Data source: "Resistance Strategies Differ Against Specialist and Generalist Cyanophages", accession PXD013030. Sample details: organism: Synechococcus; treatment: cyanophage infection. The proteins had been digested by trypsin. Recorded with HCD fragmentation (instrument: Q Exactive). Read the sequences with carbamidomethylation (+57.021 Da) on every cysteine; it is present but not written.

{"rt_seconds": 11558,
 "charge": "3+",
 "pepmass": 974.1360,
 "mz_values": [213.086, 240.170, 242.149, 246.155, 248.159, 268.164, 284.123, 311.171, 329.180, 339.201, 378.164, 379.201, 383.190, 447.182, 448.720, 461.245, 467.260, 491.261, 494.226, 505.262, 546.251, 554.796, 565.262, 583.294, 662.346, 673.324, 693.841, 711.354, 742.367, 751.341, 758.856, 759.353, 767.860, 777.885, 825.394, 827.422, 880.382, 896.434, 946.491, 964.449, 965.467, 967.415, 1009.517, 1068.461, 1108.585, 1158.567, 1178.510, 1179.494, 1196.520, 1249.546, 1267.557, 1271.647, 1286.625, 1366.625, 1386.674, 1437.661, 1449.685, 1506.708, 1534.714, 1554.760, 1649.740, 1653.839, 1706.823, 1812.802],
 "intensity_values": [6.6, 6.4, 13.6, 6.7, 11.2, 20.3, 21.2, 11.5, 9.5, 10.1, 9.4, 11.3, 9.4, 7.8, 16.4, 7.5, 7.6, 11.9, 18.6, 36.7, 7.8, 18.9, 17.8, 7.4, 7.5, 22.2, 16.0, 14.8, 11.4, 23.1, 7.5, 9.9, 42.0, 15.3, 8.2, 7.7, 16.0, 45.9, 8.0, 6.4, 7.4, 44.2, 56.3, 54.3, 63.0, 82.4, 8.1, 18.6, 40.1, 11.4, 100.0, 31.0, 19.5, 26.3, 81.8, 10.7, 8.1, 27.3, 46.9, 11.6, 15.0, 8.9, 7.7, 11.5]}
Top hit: ALGGHFQGQLVYDPAVAQTSEWADMTK
Assignment confidence: firm, 99%
Modifications: none
Calculated mass: 2919.3861 Da
Precursor error: +0.0 ppm
Share of listed intensity explained: 80%
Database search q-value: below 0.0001
Precursor neutral mass: 2919.386 Da
Peak assignments: {"213.086": "internal-DP", "242.149": "b3+", "248.159": "y2+", "268.164": "internal-PAV", "284.123": "internal-DPA", "339.201": "internal-PAVA", "378.164": "internal-VYD", "379.201": "y3+", "383.190": "internal-DPAV", "447.182": "internal-YDPA", "448.720": "b9++", "467.260": "internal-PAVAQ", "494.226": "y4+", "505.262": "b10++", "554.796": "b11++", "565.262": "y5+", "583.294": "b6+", "693.841": "b13++", "711.354": "b7+", "742.367": "b14++", "751.341": "y6+", "758.856": "y14-H2O++", "759.353": "y14-NH3++", "767.860": "y14++", "777.885": "b15++", "827.422": "b16++", "880.382": "y7+", "896.434": "b9+", "967.415": "y8+", "1009.517": "b10+", "1068.461": "y9+", "1108.585": "b11+", "1178.510": "y10-H2O+", "1179.494": "y10-NH3+", "1196.520": "y10+", "1249.546": "y11-H2O+", "1267.557": "y11+", "1271.647": "b12+", "1366.625": "y12+", "1386.674": "b13+", "1437.661": "y13+", "1534.714": "y14+", "1554.760": "b15+", "1649.740": "y15+", "1653.839": "b16+", "1812.802": "y16+"}